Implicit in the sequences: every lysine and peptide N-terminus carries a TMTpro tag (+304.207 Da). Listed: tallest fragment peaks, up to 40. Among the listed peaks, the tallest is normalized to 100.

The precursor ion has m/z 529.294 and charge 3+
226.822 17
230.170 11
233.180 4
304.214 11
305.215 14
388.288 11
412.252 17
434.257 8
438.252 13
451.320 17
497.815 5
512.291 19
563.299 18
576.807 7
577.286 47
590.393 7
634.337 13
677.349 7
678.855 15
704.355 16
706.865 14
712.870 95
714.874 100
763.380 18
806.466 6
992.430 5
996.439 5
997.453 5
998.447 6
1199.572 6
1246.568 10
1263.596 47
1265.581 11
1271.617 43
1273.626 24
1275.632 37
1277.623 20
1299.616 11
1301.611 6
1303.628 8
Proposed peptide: EEAESERK (confidence 0.99)
Calculated monoisotopic mass: 1584.8604 Da
Intensity explained: 21%
Bonds covered: 6 of 7
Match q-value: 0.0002
Protein: Uncharacterized protein (Bd2697, Q6MJS2)
Residues: 272-279
Fragment assignments: 304.214 = y2++, 305.215 = intact tag, 412.252 = y4++, 434.257 = b1, 451.320 = y1, 512.291 = y6++, 563.299 = b2, 576.807 = y7++, 590.393 = y2-NH3, 634.337 = b3, 763.380 = b4, 806.466 = y4-NH3

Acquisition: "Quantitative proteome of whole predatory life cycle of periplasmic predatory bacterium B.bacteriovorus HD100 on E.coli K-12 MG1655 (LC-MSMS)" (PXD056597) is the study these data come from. Sample origin: Bdellovibrio bacteriovorus HD100. Digestion of the proteins employed trypsin. What were the spectra measured on? Orbitrap Fusion Lumos.